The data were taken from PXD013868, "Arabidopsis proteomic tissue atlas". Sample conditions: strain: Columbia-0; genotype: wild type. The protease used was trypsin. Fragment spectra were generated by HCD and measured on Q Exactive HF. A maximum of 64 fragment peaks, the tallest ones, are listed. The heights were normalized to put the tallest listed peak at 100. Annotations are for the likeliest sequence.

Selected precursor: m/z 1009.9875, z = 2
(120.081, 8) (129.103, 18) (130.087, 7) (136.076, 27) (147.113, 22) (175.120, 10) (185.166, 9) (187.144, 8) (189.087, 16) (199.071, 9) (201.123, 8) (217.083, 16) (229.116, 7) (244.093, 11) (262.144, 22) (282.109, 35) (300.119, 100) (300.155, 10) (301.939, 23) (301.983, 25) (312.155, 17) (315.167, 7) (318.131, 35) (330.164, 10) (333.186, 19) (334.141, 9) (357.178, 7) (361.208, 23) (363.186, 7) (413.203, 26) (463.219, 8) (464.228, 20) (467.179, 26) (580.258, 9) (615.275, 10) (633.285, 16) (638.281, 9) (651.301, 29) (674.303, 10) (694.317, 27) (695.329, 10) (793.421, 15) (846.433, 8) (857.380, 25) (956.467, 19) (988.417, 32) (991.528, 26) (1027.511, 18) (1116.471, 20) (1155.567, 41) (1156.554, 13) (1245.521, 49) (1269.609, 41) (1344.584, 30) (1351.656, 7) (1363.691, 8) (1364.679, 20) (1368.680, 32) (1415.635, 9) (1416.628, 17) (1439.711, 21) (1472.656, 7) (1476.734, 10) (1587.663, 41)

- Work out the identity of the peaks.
  * 120.081 = imm F
* 129.103 = y1-18
* 130.087 = y1-17
* 136.076 = imm Y
* 147.113 = y1
* 189.087 = b2
* 262.144 = y2
* 300.155 = int(DLA)
* 334.141 = b3-18
* 361.208 = y3
* 463.219 = int(YDLA)
* 467.179 = b4
* 580.258 = b5
* 633.285 = b6-18
* 651.301 = b6
* 793.421 = y7
* 956.467 = y8
* 1027.511 = y9
* 1155.567 = y11
* 1269.609 = y12
* 1351.656 = y13-17
* 1368.680 = y13
* 1439.711 = y14

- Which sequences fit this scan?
  STYDLAVNGAAYGFEVVDK (high, 99%)

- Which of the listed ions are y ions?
  y1, y2, y3, y7, y8, y9, y11, y12, y13 and y14.